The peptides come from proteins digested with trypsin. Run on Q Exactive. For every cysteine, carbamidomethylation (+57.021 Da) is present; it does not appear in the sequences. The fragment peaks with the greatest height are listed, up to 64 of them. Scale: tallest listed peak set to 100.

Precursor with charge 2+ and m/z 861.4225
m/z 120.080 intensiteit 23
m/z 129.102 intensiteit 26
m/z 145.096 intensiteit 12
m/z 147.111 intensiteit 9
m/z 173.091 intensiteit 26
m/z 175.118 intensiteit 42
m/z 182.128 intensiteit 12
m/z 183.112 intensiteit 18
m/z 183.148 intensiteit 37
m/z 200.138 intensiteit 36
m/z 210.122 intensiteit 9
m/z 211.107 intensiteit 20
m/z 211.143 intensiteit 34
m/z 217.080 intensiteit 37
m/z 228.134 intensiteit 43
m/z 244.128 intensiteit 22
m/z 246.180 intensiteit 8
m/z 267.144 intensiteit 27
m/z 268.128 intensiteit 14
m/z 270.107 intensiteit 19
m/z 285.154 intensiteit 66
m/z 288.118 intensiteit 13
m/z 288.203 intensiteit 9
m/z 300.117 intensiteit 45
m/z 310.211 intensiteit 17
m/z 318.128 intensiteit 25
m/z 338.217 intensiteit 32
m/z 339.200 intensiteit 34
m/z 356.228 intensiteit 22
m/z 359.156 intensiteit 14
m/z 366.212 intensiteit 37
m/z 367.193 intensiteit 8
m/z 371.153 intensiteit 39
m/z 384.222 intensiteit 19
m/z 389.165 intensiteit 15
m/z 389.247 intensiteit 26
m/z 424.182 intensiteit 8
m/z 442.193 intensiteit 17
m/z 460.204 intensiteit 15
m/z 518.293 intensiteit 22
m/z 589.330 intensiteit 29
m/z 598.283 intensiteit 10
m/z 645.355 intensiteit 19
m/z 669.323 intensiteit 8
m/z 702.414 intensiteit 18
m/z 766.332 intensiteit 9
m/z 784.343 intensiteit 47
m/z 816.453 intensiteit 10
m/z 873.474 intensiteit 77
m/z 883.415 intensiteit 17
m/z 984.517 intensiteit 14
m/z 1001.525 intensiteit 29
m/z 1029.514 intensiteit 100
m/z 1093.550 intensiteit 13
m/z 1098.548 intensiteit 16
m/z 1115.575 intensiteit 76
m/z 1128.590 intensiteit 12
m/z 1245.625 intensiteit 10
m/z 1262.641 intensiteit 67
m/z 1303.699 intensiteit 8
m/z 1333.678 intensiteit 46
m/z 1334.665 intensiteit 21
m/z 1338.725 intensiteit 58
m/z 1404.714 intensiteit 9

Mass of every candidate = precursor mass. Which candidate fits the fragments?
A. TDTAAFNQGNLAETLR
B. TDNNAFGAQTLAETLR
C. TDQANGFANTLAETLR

(A)
b and y ions with a match: 17 for A, 7 for B and 7 for C.

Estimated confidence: 99%
Fragment assignments: y8 = 873.474; y10 = 1115.575; y11 = 1262.641; y12 = 1333.678; b3-18 = 300.117; y1 = 175.118; b4-18 = 371.153; b2 = 217.080; y5 = 589.330; y9 = 1001.525; int. TA = 173.091; y3 = 389.247; b3 = 318.128; Imm-F = 120.080; y4 = 518.293; int. TAA = 244.128; int. DTA-18 = 270.107; y6 = 702.414; b5-18 = 442.193; y10-17 = 1098.548; b5 = 460.204; b4 = 389.165; int. DTAA = 359.156; y9-17 = 984.517; int. DTA = 288.118; int. TA-28 = 145.096; y7 = 816.453; y11-17 = 1245.625; y2 = 288.203; y13 = 1404.714
Likely interfering peptide: QVGVPIVPGTEGGVADVK (2+), giving y1 = 147.111; b2 = 228.134; y2 = 246.180; b3 = 285.154; b4 = 384.222; y7 = 645.355; y11 = 1029.514; y12 = 1128.590; y14 = 1338.725